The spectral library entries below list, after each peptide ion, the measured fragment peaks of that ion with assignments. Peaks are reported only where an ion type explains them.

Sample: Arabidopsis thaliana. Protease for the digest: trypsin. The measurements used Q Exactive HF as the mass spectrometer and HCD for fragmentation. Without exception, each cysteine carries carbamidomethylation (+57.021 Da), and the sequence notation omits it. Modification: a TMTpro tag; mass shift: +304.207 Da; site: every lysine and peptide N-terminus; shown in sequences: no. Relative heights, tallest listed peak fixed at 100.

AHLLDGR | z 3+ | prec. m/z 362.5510
110.072; 100 imm(H)
112.087; 5 imm(R-NH3)
158.093; 13 y_1-NH3
175.119; 10 y_1
199.181; 4 int LL-CO
215.114; 9 y_2-NH3
223.155; 4 int HL-CO
227.175; 1 int LL
229.119; 2 int LD
232.140; 65 y_2
251.151; 3 int HL
257.159; 8 b_2(2+)
305.214; 12 tag ion
330.141; 5 y_3-NH3
347.168; 11 y_3
348.257; 20 a_1
355.701; 1 y_6(2+)
376.251; 69 b_1
443.224; 2 y_4-NH3
460.251; 17 y_4
485.316; 9 a_2
513.311; 16 b_2
573.336; 12 y_5
710.395; 3 y_6
Reliability: 99%

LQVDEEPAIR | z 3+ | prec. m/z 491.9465
101.071; 23 imm(Q)
102.056; 35 imm(E)
141.102; 11 int PA-CO
158.092; 15 y_1-NH3
169.097; 24 int PA
175.119; 75 y_1
217.082; 11 int DE-CO
227.103; 12 int EP
245.078; 18 int DE
305.214; 46 tag ion
359.240; 13 y_3
390.304; 21 a_1
418.299; 96 b_1
439.266; 18 y_4-NH3
456.293; 100 y_4
518.362; 11 a_2
546.358; 75 b_2
585.336; 13 y_5
714.378; 21 y_6
760.451; 13 b_4
829.403; 24 y_7
Reliability: 99%

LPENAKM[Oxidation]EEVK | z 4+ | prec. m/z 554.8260
102.055; 14 imm(E)
305.214; 59 tag ion
341.146; 12 int PEN
390.304; 15 a_1
418.299; 99 b_1
451.320; 100 y_1
550.389; 60 y_2
622.880; 8 b_6-NH3(2+)
631.392; 16 b_6(2+)
644.395; 27 b_3
679.432; 10 y_3
758.438; 12 b_4
808.472; 7 y_4
Reliability: 99%

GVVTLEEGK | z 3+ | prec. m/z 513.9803
102.056; 33 imm(E)
187.144; 21 int TL-CO
215.139; 16 int TL
226.164; 13 y_1(2+)
241.082; 12 int EE-H2O
243.134; 13 int LE
254.675; 13 y_2(2+)
259.093; 6 int EE
305.214; 25 tag ion
362.236; 28 b_1
433.309; 21 a_2
451.320; 71 y_1
461.305; 100 b_2
508.342; 95 y_2
532.378; 8 a_3
560.373; 76 b_3
619.373; 12 y_3-H2O
637.384; 38 y_3
643.410; 85 b_4-H2O
661.421; 94 b_4
748.417; 9 y_4-H2O
756.493; 8 b_5-H2O
766.426; 17 y_4
774.505; 14 b_5
Reliability: 99%